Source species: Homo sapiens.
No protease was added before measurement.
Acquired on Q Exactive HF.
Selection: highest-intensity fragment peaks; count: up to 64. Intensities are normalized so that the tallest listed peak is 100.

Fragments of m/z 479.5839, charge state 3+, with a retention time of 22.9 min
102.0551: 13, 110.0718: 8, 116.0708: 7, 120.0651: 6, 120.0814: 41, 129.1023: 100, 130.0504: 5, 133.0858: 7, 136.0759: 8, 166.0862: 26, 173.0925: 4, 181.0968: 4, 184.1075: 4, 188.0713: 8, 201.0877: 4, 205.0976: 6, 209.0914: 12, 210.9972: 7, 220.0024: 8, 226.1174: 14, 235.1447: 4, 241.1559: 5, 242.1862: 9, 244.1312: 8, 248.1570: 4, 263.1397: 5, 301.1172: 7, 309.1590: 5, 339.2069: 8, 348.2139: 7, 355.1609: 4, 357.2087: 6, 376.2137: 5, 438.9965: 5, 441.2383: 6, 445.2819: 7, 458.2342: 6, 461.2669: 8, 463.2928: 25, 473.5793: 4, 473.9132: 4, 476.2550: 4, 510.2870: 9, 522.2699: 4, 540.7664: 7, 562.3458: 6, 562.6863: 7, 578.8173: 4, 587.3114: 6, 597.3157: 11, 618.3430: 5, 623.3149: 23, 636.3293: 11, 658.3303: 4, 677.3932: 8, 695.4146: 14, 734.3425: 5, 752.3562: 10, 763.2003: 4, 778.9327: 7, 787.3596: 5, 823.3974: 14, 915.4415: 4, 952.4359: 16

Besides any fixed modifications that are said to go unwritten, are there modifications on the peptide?
Nope.

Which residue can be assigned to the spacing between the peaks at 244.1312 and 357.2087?
Delta = 113.0775; match: leucine or isoleucine (L/I) (residue mass 113.0841).

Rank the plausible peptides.
#1 DKLKEAETRAEF - 0.99

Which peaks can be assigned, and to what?
102.0551 is Imm-E, 120.0814 is Imm-F, 166.0862 is y1, 226.1174 is b2-H2O, 244.1312 is b2, 339.2069 is b3-H2O, 357.2087 is b3, 441.2383 is y11³⁺, 458.2342 is b8²⁺, 473.5793 is p-H2O³⁺, 473.9132 is p-NH3³⁺, 522.2699 is y4, 540.7664 is y9²⁺, 597.3157 is y10²⁺, 623.3149 is y5, 636.3293 is b11²⁺, 734.3425 is y6-H2O, 752.3562 is y6, 823.3974 is y7, 952.4359 is y8